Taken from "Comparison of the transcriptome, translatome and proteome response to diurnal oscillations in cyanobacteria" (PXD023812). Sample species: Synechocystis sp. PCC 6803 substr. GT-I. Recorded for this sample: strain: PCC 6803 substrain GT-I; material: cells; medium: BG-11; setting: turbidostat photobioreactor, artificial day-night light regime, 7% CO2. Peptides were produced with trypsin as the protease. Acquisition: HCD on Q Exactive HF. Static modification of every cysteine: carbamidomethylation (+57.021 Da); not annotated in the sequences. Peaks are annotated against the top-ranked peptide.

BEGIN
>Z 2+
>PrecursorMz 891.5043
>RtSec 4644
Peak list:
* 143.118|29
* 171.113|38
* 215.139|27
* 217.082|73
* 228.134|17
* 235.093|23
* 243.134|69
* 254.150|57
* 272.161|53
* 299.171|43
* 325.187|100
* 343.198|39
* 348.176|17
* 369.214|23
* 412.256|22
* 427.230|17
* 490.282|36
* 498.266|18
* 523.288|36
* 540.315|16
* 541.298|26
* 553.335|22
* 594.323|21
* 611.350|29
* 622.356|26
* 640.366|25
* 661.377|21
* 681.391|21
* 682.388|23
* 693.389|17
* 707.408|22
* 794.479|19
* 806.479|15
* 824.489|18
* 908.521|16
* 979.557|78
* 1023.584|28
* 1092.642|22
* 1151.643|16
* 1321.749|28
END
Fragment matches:
143.118,a2
171.113,b2
215.139,internal LE-CO
217.082,y2-H2O
228.134,internal IN
235.093,y2
243.134,internal LE
254.150,b3-H2O
272.161,b3
299.171,internal INA
325.187,b4-H2O
343.198,b4
348.176,y3
369.214,internal VTAP
412.256,internal INAL
427.230,internal AQIN
523.288,b6-H2O
541.298,b6
553.335,internal PTVALA
622.356,b7-H2O
640.366,b7
693.389,b8-H2O
806.479,b9-H2O
824.489,b9
1023.584,b11
1321.749,b14
Call: AVTAPTVALAQINALLES
Conf.: 99%
Molecular formula: C79H136N20O26
Precursor mass error: +0.3 ppm
Explained intensity: 71%
Backbone bonds with an ion: 10 of 17
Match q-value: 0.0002
Source protein: Ribosomal RNA small subunit methyltransferase E (rsmE, P72667)
Location: 286-303
Protein's organism: Synechocystis sp.
Measured neutral mass: 1780.994 Da